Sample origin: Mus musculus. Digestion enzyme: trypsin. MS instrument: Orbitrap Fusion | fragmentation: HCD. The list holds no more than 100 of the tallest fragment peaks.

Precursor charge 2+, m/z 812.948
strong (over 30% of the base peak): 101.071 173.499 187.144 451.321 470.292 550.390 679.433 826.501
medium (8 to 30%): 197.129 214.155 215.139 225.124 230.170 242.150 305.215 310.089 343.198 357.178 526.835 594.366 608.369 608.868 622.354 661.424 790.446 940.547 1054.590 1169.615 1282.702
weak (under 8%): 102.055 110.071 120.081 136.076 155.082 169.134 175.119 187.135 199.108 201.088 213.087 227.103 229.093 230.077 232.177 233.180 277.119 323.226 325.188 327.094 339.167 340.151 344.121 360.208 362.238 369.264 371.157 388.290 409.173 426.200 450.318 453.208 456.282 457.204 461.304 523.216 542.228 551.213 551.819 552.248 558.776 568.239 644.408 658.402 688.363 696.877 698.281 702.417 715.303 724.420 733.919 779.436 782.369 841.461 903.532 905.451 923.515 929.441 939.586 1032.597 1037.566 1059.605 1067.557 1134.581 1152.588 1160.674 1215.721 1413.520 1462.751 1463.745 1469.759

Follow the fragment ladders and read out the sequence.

The precursor at m/z 812.948 with charge 2+ has a neutral mass of 1623.881 Da.

The y series is read from the C-terminus and starts from water plus a proton (19.018):
y1 451.321: +432.303 = K(+304.21)
y2 550.390: +99.069 = V
y3 679.433: +129.043 = E
y4 826.501: +147.068 = F
y5 940.547: +114.046 = N
y6 1054.590: +114.043 = N
y7 1169.615: +115.025 = D
y8 1282.702: +113.087 = L/I
Remaining mass between the last y ion and MH+: 342.19 = a gap that could be R + W

b ladder, starting at 1.007 for a proton, read from the N-terminus:
b2 215.139: +214.132 = a gap that could be L/I + T
b3 343.198: +128.059 = Q
b4 456.282: +113.084 = L/I

The steps fix [gap 214.132]QLDNNFEVK(tmtpro), where a mass stands for residues that they leave open. L is written for L/I.

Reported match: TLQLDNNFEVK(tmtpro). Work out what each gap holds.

214.132 Da is TL, whose residues add up to 214.132.
Peptide mass: 1623.879 Da (calculated).

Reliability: 0.99
Peak annotations:
101.071,imm(Q)
102.055,imm(E)
120.081,imm(F)
187.144,a2
197.129,b2-H2O
214.155,internal LQ-CO
215.139,b2
229.093,internal NN
230.077,internal DN
242.150,internal LQ
277.119,internal FE
305.215,tag ion
325.188,b3-H2O
343.198,b3
344.121,internal DNN
357.178,internal QLD
451.321,y1
456.282,b4
457.204,internal LDNN
550.390,y2
661.424,y3-H2O
679.433,y3
696.877,y9-H2O 2+
782.369,b7-NH3
826.501,y4
923.515,y5-NH3
929.441,b8-NH3
940.547,y5
1037.566,y6-NH3
1054.590,y6
1152.588,y7-NH3
1169.615,y7
1282.702,y8